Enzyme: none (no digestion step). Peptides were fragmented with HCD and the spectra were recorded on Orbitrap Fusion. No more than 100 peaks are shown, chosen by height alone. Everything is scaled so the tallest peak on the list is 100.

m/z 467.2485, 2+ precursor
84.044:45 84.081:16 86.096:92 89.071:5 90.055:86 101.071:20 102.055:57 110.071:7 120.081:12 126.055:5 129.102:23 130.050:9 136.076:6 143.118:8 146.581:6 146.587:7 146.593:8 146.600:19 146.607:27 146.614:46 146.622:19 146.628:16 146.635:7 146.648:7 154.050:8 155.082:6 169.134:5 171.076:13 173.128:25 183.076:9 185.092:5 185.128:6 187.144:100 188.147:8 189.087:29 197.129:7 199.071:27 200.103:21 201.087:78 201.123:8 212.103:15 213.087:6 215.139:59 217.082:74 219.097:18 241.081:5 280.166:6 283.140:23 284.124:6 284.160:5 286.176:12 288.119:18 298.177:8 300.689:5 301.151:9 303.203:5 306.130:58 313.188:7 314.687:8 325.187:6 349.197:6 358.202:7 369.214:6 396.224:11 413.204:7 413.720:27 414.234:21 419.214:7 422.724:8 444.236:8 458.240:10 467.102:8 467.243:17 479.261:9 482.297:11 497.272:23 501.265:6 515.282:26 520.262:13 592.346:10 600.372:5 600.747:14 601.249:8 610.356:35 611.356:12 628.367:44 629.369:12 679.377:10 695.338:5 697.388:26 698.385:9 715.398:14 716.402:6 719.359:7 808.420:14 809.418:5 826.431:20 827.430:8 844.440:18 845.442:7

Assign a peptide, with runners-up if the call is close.
TLAQTISEA
Confidence: high

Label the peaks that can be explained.
84.044 imm(E-18), 86.096 imm(L/I), 90.055 y1, 101.071 imm(Q), 102.055 imm(E), 173.128 internal IS-28, 185.128 internal LA, 187.144 a2, 188.147 a2 M+1, 189.087 internal SE-28, 197.129 b2-18, 199.071 internal SE-18, 200.103 internal AQ, 201.087 y2-18, 201.123 internal IS, 215.139 b2, 217.082 internal SE, 219.097 y2, 283.140 internal AQT-18, 286.176 b3, 288.119 y3-18, 301.151 internal AQT, 306.130 y3, 313.188 internal LAQ, 396.224 b4-18, 414.234 b4, 419.214 y4, 458.240 parent-18^2, 497.272 b5-18, 515.282 b5, 520.262 y5, 600.372 a6, 610.356 b6-18, 611.356 b6-18 M+1, 628.367 b6, 629.369 b6 M+1, 697.388 b7-18, 698.385 b7-18 M+1, 715.398 b7, 716.402 b7 M+1, 719.359 y7, 826.431 b8-18, 827.430 b8-18 M+1, 844.440 b8, 845.442 b8 M+1